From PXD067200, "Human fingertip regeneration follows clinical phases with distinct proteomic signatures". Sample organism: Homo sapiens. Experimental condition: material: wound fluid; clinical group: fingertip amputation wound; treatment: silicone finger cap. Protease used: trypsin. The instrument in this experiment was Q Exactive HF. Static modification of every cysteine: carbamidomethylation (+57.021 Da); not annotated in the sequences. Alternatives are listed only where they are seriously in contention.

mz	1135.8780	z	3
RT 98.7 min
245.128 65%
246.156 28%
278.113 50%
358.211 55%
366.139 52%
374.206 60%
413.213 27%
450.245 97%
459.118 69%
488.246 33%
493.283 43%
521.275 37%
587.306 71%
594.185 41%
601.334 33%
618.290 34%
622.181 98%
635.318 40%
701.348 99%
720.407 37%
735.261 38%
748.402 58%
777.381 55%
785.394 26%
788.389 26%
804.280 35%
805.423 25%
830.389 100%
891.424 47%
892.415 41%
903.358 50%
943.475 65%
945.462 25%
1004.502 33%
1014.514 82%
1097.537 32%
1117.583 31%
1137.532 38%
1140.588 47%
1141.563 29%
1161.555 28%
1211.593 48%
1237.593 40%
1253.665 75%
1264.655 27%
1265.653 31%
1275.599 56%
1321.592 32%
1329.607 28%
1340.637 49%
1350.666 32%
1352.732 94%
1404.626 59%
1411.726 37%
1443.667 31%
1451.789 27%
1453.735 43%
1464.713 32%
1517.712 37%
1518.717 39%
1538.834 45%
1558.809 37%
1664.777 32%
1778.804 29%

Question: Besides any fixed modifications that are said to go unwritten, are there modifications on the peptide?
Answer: Yes, the peptide bears oxidation on M20.

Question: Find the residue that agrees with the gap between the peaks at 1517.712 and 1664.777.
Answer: The residue mass of phenylalanine (F) is 147.068, which matches the gap of 147.065.

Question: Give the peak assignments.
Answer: 246.156 -> y2, 450.245 -> y4, 587.306 -> y5, 701.348 -> y6, 830.389 -> y7, 943.475 -> y8, 1014.514 -> y9, 1161.555 -> y10, 1275.599 -> y11, 1404.626 -> y12, 1517.712 -> y13, 1664.777 -> y14, 1778.804 -> y15, 1329.607 -> y23++, 245.128 -> b2, 358.211 -> b3, 521.275 -> b4, 635.318 -> b5, 748.402 -> b6, 805.423 -> b7, 1237.593 -> b11, 1350.666 -> b12, 1464.713 -> b13, 1211.593 -> y11-CH4SO, 1340.637 -> y12-CH4SO, 618.290 -> b5-NH3, 788.389 -> b7-NH3, 493.283 -> a4, 720.407 -> a6, 278.113 -> int YN, 374.206 -> int PLY, 488.246 -> int PLYN, 601.334 -> int PLYNL, 1518.717 -> y13 isotope

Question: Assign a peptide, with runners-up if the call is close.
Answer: FPLYNLGFGNNLNYNFLENM(ox)ALENHGFAR
How sure: 0.95
Further peaks fit a co-eluting peptide: AVANETGAFFFLINGPEIM(ox)SK [z=2] - 777.381 -> y7, 891.424 -> y8, 1004.502 -> y9, 1117.583 -> y10, 1264.655 -> y11, 1411.726 -> y12